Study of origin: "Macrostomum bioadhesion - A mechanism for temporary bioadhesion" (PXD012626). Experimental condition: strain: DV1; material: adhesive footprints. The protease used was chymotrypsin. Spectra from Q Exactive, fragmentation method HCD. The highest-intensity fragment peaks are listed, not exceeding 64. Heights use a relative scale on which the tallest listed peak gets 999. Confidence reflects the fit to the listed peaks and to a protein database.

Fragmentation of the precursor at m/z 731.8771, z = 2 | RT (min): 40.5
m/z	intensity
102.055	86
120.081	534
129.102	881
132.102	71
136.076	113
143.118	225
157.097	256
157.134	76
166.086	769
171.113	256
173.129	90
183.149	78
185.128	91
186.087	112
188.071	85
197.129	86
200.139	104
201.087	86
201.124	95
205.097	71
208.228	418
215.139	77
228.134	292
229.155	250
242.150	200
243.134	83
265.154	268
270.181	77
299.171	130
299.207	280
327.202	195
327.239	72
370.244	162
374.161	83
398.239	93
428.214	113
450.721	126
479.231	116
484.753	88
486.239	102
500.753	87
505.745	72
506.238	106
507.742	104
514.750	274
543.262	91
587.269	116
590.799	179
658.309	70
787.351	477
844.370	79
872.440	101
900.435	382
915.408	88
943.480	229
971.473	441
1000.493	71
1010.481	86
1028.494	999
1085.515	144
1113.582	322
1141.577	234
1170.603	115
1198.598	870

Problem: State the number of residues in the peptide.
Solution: 14 residues.

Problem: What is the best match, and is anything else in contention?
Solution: GC[+57.0215]RVNAELAGLGVF
Reliability: 99%

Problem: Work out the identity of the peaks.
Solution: 102.06 -> immonium E, 120.08 -> immonium F, 129.10 -> int. GV-CO, 143.12 -> int. GL-CO, 157.10 -> int. GV, 157.13 -> int. LA-CO, 166.09 -> y1, 171.11 -> int. GL, 185.13 -> int. LA, 186.09 -> int. NA, 201.09 -> int. AE, 215.14 -> int. EL-CO, 228.13 -> int. GLG, 242.15 -> int. LAG, 243.13 -> int. EL, 265.15 -> y2, 270.18 -> int. LGV, 299.17 -> int. AGLG, 327.20 -> int. GLGV, 374.16 -> b3, 428.21 -> int. NAEL, 450.72 -> b8^2, 486.24 -> b9^2, 505.75 -> b10-H2O^2, 506.24 -> b10-NH3^2, 514.75 -> b10^2, 587.27 -> b5, 590.80 -> b12-H2O^2, 658.31 -> b6, 787.35 -> b7, 872.44 -> a8, 900.44 -> b8, 943.48 -> a9, 971.47 -> b9, 1000.49 -> a10, 1010.48 -> b10-H2O, 1028.49 -> b10, 1113.58 -> a11, 1141.58 -> b11, 1170.60 -> a12, 1198.60 -> b12

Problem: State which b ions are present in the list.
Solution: b3, b5, b6, b7, b8, b9, b10, b11 and b12.

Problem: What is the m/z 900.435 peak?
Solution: m/z 900.435 is identified as b8, representing the first 8 residues (GCRVNAEL), charge 1+.

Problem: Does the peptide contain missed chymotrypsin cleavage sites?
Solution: The peptide has 2, after L8 and L11.

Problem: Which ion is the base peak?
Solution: The identity of the m/z 1028.494 peak is b10: the first 10 residues (GCRVNAELAG), charge 1+.